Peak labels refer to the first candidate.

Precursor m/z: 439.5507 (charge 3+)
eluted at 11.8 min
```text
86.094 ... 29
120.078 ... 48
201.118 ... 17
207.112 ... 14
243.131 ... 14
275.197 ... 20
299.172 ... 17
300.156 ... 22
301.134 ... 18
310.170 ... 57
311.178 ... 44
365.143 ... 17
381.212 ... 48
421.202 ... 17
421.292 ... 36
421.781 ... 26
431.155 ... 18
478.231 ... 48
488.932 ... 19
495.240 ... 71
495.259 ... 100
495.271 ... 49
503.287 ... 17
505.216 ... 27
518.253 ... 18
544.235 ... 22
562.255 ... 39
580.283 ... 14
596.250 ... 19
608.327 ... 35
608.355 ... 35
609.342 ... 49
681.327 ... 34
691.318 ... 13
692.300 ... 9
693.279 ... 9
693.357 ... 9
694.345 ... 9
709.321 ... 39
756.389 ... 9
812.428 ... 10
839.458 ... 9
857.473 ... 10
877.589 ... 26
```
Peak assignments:
mz,ion
310.170,y2 +YK
381.212,y3 +A
495.259,y4 +N
812.428,y7 +GFL
562.255,b5
709.321,b6 +F
478.231,y4-17
544.235,b5-18
691.318,b6-18
681.327,a6
299.172,int LNA
300.156,int LEG
86.094,imm L/I
120.078,imm F
Assignment: FDLEGFLNAYK
Conf.: 95%
Close rivals: n/a
Formula: C63H89N13O18 | Calculated mass: 1315.6449 Da | Explained intensity: 43% | Order not shown by the fragments: F1-E4, Y10-K11

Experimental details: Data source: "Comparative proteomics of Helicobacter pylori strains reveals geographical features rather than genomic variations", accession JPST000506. The sample: organism: Helicobacter pylori. Proteins were proteolysed with trypsin.